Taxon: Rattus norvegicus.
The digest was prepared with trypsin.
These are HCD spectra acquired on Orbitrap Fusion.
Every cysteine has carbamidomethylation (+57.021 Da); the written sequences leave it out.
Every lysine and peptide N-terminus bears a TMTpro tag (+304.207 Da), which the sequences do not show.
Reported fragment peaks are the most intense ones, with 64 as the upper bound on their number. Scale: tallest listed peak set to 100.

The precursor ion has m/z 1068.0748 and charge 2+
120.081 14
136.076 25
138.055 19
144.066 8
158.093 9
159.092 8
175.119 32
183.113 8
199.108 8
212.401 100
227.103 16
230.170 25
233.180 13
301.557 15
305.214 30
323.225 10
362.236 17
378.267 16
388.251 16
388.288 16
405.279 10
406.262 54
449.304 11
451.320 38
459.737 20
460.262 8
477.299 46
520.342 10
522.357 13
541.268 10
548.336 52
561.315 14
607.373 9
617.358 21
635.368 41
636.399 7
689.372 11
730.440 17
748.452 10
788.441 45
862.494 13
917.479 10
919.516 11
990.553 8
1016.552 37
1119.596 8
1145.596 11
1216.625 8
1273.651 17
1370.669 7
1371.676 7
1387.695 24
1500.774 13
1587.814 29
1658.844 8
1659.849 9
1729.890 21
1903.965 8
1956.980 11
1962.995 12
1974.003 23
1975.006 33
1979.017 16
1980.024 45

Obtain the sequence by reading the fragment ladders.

In neutral form, the 2+ precursor at m/z 1068.0748 has a mass of 2134.135 Da.

y ladder, starting at 19.018 for water plus a proton, read from the C-terminus:
y1 175.119: +156.101 = R
y 561.315: +386.196 = residues not identified by this step
y 689.372: +128.057 = Q
y 788.441: +99.069 = V
y 917.479: +129.038 = E
y 1016.552: +99.073 = V
y 1145.596: +129.044 = E
y 1216.625: +71.029 = A
y 1273.651: +57.026 = G
y 1387.695: +114.044 = N
y 1500.774: +113.079 = L/I
y 1587.814: +87.040 = S
y 1658.844: +71.030 = A
y 1729.890: +71.046 = A
From: last y ion; to: whole peptide (MH+); difference: 405.25 = T with the terminal +304.21

The b ladder begins at 1.007 (a proton) and is read from the N-terminus:
b1 406.262: +405.255 = T with the terminal +304.21
b2 477.299: +71.037 = A
b3 548.336: +71.037 = A
b4 635.368: +87.032 = S
b5 748.452: +113.084 = L/I
b6 862.494: +114.042 = N
b7 919.516: +57.022 = G
b8 990.553: +71.037 = A
b9 1119.596: +129.043 = E

That gives TAASLNGAEVEVQ(386.196 Da)R; these steps do not settle the rest. L = Leu or Ile.

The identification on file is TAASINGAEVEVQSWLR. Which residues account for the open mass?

386.196: SWL, 386.195 by calculation
Total: 2134.134 Da calculated, 2134.135 Da from the precursor.

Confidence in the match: 99%
Fragment annotation: 158.093 is y1-NH3, 159.092 is immonium W, 175.119 is y1, 305.214 is tag ion, 378.267 is a1, 406.262 is b1, 449.304 is a2, 477.299 is b2, 520.342 is a3, 548.336 is b3, 561.315 is y4, 607.373 is a4, 617.358 is b4-H2O, 635.368 is b4, 689.372 is y5, 730.440 is b5-H2O, 748.452 is b5, 788.441 is y6, 862.494 is b6, 917.479 is y7, 919.516 is b7, 990.553 is b8, 1016.552 is y8, 1119.596 is b9, 1145.596 is y9, 1216.625 is y10, 1273.651 is y11, 1370.669 is y12-NH3, 1371.676 is y12-NH3 13C, 1387.695 is y12, 1500.774 is y13, 1587.814 is y14, 1658.844 is y15, 1659.849 is y15 13C, 1729.890 is y16